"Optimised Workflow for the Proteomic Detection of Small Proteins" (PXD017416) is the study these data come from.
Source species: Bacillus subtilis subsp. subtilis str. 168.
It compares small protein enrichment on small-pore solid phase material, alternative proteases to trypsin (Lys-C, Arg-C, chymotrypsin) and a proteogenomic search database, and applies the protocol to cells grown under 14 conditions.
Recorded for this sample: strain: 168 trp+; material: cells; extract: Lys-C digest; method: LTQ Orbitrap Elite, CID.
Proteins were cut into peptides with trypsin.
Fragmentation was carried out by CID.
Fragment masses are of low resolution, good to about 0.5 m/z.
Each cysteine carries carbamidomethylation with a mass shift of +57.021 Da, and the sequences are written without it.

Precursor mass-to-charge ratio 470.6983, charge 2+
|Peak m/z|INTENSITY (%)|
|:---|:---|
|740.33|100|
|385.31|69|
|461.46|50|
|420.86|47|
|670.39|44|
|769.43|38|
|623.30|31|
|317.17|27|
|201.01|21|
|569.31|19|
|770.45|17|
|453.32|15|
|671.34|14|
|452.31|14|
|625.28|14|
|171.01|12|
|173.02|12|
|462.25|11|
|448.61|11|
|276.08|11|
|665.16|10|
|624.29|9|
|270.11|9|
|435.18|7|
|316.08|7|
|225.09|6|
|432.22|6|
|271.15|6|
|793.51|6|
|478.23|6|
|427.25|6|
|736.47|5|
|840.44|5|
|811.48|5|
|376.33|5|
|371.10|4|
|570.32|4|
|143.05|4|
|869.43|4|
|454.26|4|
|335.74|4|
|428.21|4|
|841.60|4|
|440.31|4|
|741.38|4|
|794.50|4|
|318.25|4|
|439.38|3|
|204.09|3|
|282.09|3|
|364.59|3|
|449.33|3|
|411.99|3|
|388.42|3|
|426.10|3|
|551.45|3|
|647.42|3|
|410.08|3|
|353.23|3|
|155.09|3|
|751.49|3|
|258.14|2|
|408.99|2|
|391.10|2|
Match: AEDFSDEK
Match confidence: 99%
Other candidates: nothing close
Molecular formula: C39H57N9O18
Calculated mass: 939.3822 Da
Precursor error: -0.1 ppm
Share of listed intensity explained: 31%
Backbone bonds with an ion: 6 of 7
Measured neutral mass: 939.382 Da
Residues whose order the peaks leave open: E7-K8
Interpreted peaks: a2 (173.02), b2 (201.01), y2-H2O (258.14), y2 (276.08), b3 (316.08), y3 (391.10), parent-H2O 2+ (461.46), y4 (478.23), y5 (625.28), b6 (665.16), y6 (740.33), y6 isotope (741.38), y7 (869.43)